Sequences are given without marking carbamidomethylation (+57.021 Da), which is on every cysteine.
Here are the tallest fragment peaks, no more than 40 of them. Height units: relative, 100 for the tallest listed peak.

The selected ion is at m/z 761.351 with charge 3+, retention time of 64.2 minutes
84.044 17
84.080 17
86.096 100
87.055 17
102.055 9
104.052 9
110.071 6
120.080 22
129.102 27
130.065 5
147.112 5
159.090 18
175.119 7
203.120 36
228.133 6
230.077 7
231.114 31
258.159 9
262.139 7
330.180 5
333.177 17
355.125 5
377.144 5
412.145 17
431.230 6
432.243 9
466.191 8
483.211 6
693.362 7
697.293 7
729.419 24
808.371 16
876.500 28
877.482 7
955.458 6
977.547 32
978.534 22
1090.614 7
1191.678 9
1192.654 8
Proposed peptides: {"EENGVWVLNDGNFDNFVADK": 0.90}
PTMs: none
Backbone bonds with an ion: 7 of 19
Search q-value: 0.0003
Taxon: Mus musculus
Precursor neutral mass: 2281.031 Da
Order not shown by the fragments: E1-N12, N15-F16
Matched peaks: 147.11 [y1] | 262.14 [y2] | 333.18 [y3] | 432.24 [y4] | 693.36 [y6] | 808.37 [y7] | 955.46 [y8] | 129.10 [y1-18] | 355.13 [b3-18] | 412.15 [b4-18] | 697.29 [b6-18] | 102.06 [a1] | 228.13 [int(LN)] | 230.08 [int(ND)] | 377.14 [int(NFD)] | 84.04 [imm(E-18)] | 84.08 [imm(K-17)] | 86.10 [imm(L/I)] | 87.06 [imm(N)] | 120.08 [imm(F)] | 159.09 [imm(W)]

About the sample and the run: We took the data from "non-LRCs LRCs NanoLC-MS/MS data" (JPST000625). The sample material stems from Mus musculus. Sample details: material: neural progenitor cells (CD133+CD24–), lateral ganglionic eminence; genotype: Tet-on H2B-GFP transgenic; treatment: doxycycline pulse at E9.5; time: embryonic day 17.5. Digestion protease: trypsin. Source instrument: Q Exactive.